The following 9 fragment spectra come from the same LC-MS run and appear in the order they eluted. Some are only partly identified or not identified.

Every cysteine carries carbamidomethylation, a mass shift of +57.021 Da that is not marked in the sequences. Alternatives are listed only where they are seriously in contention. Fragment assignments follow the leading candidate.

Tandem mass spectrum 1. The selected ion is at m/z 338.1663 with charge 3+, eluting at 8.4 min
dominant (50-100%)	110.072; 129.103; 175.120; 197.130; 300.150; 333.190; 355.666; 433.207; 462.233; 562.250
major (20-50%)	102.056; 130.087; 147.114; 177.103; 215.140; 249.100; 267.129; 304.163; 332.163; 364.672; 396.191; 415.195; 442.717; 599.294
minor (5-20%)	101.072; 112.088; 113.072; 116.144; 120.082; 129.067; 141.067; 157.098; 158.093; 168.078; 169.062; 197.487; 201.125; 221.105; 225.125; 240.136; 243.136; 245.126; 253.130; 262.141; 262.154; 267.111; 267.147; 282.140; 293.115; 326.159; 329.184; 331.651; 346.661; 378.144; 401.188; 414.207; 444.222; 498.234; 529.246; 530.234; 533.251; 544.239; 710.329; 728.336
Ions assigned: 110.072 is H immonium, 462.233 is y4+, 355.666 is y6-H2O++, 129.103 is int. GV-CO, 175.120 is y1+, 300.150 is y5++, 333.190 is y3+, 102.056 is E immonium, 396.191 is b4-H2O+, 332.163 is prec-H2O+++, 364.672 is y6++, 442.717 is y8++, 249.100 is int. EH-H2O, 599.294 is y5+, 267.129 is b5-H2O++, 262.154 is y2+, 158.093 is a2+, 267.111 is int. EH, 169.062 is b2-NH3+, 101.072 is a1+, 444.222 is y4-H2O+, 168.078 is b2-H2O+, 728.336 is y6+, 267.147 is b3-H2O+, 157.098 is int. GV, 710.329 is y6-H2O+, 245.126 is y2-NH3+, 533.251 is b5-H2O+, 112.088 is R-NH3 immonium, 331.651 is b6-H2O++
Candidate peptides:
* QGVEHEASR, secure, 99%
Order not shown by the fragments: G2-V3

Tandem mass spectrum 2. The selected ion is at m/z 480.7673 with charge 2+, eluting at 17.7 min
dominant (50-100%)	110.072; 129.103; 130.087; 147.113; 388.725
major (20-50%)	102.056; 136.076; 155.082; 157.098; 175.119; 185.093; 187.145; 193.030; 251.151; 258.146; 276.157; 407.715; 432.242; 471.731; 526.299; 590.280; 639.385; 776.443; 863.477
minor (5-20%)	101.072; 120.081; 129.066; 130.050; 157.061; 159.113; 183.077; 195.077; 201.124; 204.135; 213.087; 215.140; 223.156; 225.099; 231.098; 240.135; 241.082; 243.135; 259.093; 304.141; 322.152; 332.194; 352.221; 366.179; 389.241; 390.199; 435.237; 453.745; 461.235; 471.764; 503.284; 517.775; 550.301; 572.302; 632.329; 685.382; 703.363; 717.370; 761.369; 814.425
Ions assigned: 129.103 is y1-H2O+, 147.113 is y1+, 110.072 is H immonium, 388.725 is y6++, 130.087 is y1-NH3+, 526.299 is y4+, 863.477 is y7+, 432.242 is y7++, 776.443 is y6+, 102.056 is E immonium, 639.385 is y5+, 276.157 is y2+, 251.151 is int. HL, 157.098 is a2+, 258.146 is y2-H2O+, 185.093 is b2+, 407.715 is b7++, 572.302 is b5+, 814.425 is b7+, 435.237 is b4+, 223.156 is int. HL-CO, 322.152 is b3+, 685.382 is b6+, 389.241 is y3+, 471.764 is prec-H2O++, 215.140 is int. LE-CO, 304.141 is b3-H2O+, 243.135 is int. LE, 225.099 is int. SH
Candidate peptides:
* PSHLHLEK, secure, 99%
Order not shown by the fragments: none

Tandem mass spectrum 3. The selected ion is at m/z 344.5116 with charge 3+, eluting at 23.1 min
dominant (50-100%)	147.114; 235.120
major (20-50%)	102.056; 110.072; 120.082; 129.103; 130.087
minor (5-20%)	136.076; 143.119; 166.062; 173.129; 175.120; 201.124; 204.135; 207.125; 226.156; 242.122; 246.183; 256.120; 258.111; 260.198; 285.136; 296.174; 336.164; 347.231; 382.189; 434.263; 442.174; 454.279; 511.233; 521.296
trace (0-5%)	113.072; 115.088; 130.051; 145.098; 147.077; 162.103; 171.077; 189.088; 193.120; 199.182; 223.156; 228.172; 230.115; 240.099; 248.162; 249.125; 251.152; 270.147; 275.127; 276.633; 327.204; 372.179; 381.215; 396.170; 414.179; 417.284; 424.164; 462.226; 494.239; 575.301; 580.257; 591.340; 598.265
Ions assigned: 235.120 is b2+, 147.114 is y1+, 129.103 is y1-H2O+, 120.082 is F immonium, 130.087 is y1-NH3+, 110.072 is H immonium, 102.056 is E immonium, 246.183 is y2+, 382.189 is b3+, 434.263 is y4+, 347.231 is y3+, 173.129 is int. TV-CO, 521.296 is y5+, 511.233 is b4+, 207.125 is a2+, 256.120 is b4++, 201.124 is int. TV, 285.136 is int. HF, 580.257 is b5-H2O+, 171.077 is int. ST-H2O, 228.172 is y2-H2O+, 189.088 is int. ST, 598.265 is b5+, 414.179 is int. HFE, 396.170 is int. HFE-H2O
Candidate peptides:
* PHFESSTVK, secure, 99%
Order not shown by the fragments: P1-H2

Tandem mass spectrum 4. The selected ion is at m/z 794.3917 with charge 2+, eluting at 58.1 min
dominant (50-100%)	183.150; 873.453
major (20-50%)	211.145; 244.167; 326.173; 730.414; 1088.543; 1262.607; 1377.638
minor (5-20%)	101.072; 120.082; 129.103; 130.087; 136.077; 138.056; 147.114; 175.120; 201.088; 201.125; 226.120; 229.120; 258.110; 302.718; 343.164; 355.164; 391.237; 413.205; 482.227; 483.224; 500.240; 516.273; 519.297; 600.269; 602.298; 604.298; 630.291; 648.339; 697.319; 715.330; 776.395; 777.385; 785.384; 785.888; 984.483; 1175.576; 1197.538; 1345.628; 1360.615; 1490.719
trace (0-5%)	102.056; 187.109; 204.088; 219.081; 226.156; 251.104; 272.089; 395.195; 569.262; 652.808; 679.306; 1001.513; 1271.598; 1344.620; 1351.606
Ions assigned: 183.150 is a2+, 873.453 is y7+, 244.167 is y2+, 1377.638 is y12+, 326.173 is b3+, 211.145 is b2+, 1088.543 is y9+, 1262.607 is y11+, 483.224 is int. QPQQ[Deamidated], 129.103 is y1-H2O+, 391.237 is y3+, 630.291 is int. PQQ[Deamidated]QF, 1175.576 is y10+, 147.114 is y1+, 413.205 is b4+, 697.319 is b7-H2O+, 715.330 is b7+, 785.888 is prec-H2O++ M+1, 226.120 is int. QP, 984.483 is y8-NH3+, 130.087 is y1-NH3+, 482.227 is b5-H2O+, 519.297 is y4+, 201.125 is int. ID-CO, 101.072 is Q immonium, 229.120 is int. ID, 1360.615 is y12-NH3+, 500.240 is b5+, 355.164 is int. PQQ[Deamidated], 648.339 is y5+, 1490.719 is y13+, 258.110 is int. QQ[Deamidated], 120.082 is F immonium, 1197.538 is b11+, 785.384 is prec-H2O++, 776.395 is y6+, 1001.513 is y8+, 569.262 is b6-H2O+, 395.195 is b4-H2O+, 226.156 is y2-H2O+, 1344.620 is b12+
Candidate peptides:
* PIDSSSQPQQ[Deamidated]QFPK, probable, 85%
* PIDSSSQPQQQ[Deamidated]FPK, outside chance, 5%
Same sequence; the site is what is uncertain.
Order not shown by the fragments: none

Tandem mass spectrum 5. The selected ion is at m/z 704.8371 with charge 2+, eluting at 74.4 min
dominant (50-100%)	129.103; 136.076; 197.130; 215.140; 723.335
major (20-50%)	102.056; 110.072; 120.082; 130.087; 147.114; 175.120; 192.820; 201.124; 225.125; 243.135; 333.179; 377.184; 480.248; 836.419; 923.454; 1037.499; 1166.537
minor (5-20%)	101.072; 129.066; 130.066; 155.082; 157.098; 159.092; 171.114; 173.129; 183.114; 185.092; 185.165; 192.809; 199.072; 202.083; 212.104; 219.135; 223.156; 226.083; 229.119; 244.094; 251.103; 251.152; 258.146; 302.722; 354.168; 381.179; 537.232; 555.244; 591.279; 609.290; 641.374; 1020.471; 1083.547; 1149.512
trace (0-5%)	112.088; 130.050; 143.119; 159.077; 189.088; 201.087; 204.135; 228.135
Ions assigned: 215.140 is a2+, 723.335 is y6+, 129.103 is y1-H2O+, 102.056 is a1+, 1037.499 is y9+, 147.114 is y1+, 1166.537 is y10+, 120.082 is F immonium, 923.454 is y8+, 243.135 is b2+, 836.419 is y7+, 225.125 is b2-H2O+, 333.179 is y3+, 480.248 is y4+, 130.087 is y1-NH3+, 201.124 is int. SL, 244.094 is int. EN, 609.290 is y5+, 258.146 is y2-H2O+, 1149.512 is y10-NH3+, 354.168 is b3-H2O+, 555.244 is b5-H2O+, 173.129 is int. SL-CO, 226.083 is int. EN-H2O, 1020.471 is y9-NH3+, 183.114 is int. SL-H2O, 591.279 is y5-H2O+, 202.083 is int. NS, 228.135 is int. LN
Candidate peptides:
* Q[Deamidated]LENSLNEFGEK, secure, 99%
Order not shown by the fragments: Q1-L2, G10-E11

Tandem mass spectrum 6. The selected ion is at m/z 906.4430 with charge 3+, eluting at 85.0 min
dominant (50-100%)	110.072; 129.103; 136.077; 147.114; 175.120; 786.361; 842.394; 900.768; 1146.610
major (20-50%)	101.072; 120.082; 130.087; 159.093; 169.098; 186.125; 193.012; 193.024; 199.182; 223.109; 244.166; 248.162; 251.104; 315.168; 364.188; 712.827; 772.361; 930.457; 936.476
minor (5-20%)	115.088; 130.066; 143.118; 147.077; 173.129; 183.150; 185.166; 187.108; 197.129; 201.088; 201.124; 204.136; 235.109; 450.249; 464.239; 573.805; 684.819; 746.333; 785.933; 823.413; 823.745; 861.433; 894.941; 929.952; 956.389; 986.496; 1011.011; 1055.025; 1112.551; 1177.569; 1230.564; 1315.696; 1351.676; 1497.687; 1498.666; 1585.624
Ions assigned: 1146.610 is y11+, 842.394 is b7-NH3+, 129.103 is y1-H2O+, 147.114 is y1+, 110.072 is H immonium, 136.077 is Y immonium, 786.361 is b14++, 900.768 is prec-NH3+++, 251.104 is b2+, 120.082 is F immonium, 315.168 is int. VQS, 712.827 is b13++, 130.087 is y1-NH3+, 223.109 is a2+, 364.188 is b3+, 248.162 is y2+, 936.476 is y9+, 930.457 is b8+, 101.072 is Q immonium, 746.333 is b6+, 573.805 is y11++, 173.129 is int. TV-CO, 1055.025 is y20++, 986.496 is y19++, 1177.569 is y22++, 929.952 is y18++, 201.124 is int. TV, 464.239 is y4+, 1230.564 is b11+, 861.433 is y8-H2O+
Candidate peptides:
* SYLMNHLAGQN[Deamidated]HGFPLGSTVQSETK, favoured, 75%
* SYLMNHLAGQ[Deamidated]NHGFPLGSTVQSETK, outside chance, 25%
Same sequence; the site is what is uncertain.

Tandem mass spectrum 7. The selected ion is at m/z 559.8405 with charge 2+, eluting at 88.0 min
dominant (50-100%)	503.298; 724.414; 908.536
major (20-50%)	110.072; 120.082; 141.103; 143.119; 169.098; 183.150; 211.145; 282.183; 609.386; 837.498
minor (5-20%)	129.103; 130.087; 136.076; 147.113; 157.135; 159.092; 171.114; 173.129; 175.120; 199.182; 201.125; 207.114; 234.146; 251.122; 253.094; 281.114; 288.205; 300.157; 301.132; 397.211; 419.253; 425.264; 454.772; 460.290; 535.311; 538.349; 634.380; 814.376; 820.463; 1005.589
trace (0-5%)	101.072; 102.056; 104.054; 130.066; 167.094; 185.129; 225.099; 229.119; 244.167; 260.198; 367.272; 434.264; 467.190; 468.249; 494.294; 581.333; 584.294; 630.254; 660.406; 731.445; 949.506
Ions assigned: 503.298 is y9++, 908.536 is y8+, 724.414 is y6+, 837.498 is y7+, 169.098 is int. PA, 609.386 is y5+, 183.150 is a2+, 282.183 is b3+, 141.103 is int. PA-CO, 211.145 is b2+, 110.072 is H immonium, 1005.589 is y9+, 175.120 is y1+, 425.264 is y3+, 397.211 is int. PALD, 538.349 is y4+, 454.772 is y8++, 419.253 is y7++, 288.205 is y2+, 300.157 is int. ALD, 201.125 is int. LD-CO, 157.135 is int. AL-CO, 468.249 is int. PALDA, 581.333 is b6+, 185.129 is int. AL, 494.294 is y9-H2O++, 229.119 is int. LD
Candidate peptides:
* LPALDALHLR, secure, 99%
Order not shown by the fragments: none

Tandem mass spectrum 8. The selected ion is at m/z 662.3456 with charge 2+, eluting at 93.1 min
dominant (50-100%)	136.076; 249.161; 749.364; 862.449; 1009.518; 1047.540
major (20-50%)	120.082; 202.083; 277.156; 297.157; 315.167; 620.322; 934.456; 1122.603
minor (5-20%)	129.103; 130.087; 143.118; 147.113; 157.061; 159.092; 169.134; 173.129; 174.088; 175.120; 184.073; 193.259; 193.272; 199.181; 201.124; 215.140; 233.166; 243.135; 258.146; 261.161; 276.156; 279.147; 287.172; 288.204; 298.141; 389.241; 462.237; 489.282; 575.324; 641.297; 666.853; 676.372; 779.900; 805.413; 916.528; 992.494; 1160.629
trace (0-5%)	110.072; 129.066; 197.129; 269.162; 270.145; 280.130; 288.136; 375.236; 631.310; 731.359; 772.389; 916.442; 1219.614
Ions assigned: 136.076 is Y immonium, 249.161 is a2+, 1047.540 is y8+, 277.156 is b2+, 934.456 is y7+, 805.413 is y6+, 243.135 is int. LQ[Deamidated], 676.372 is y5+, 215.140 is int. LQ[Deamidated]-CO, 147.113 is y1+, 389.241 is y3+, 129.103 is y1-H2O+, 1160.629 is y9+, 159.092 is W immonium, 575.324 is y4+, 258.146 is y2-H2O+, 130.087 is y1-NH3+, 276.156 is y2+, 731.359 is b6-H2O+, 916.442 is y7-H2O+, 288.136 is int. TW
Candidate peptides:
* YLLQ[Deamidated]ETWLEK, secure, 99%
Order not shown by the fragments: none

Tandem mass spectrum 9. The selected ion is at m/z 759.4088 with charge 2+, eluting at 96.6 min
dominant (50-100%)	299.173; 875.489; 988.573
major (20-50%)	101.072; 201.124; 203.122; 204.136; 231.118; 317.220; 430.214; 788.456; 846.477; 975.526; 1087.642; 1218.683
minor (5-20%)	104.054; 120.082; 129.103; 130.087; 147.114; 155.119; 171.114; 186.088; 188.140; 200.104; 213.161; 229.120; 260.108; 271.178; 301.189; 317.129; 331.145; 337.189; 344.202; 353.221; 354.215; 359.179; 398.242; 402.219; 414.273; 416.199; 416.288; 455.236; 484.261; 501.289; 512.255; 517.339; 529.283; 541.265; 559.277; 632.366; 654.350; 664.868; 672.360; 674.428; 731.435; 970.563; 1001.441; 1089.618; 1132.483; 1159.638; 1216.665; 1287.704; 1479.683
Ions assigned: 988.573 is y10+, 299.173 is b3+, 875.489 is y9+, 101.072 is Q immonium, 1087.642 is y11+, 203.122 is int. MV-CO, 788.456 is y8+, 201.124 is int. LS, 317.220 is y3+, 430.214 is b4+, 231.118 is int. MV, 1218.683 is y12+, 204.136 is y2+, 317.129 is int. GQM, 529.283 is b5+, 186.088 is int. GQ, 501.289 is a5+, 171.114 is b2+, 517.339 is y5+, 632.366 is y6+, 271.178 is a3+, 416.288 is y4+, 416.199 is int. GQMV, 402.219 is a4+, 260.108 is int. QM, 147.114 is y1+, 512.255 is b5-NH3+, 731.435 is y7+, 129.103 is y1-H2O+, 344.202 is int. MVL, 104.054 is M immonium, 664.868 is y13-H2O++, 130.087 is y1-NH3+, 970.563 is y10-H2O+, 359.179 is int. QMV, 213.161 is int. VL
Candidate peptides:
* LGQMVLSGVDTVLGK with an M+1 precursor, probable, 90%
Order not shown by the fragments: L1-G2

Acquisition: Species: Homo sapiens. Conditions of this sample: material: saliva; clinical group: healthy; fraction: 7. Digested with trypsin. Ion dissociation was performed by HCD.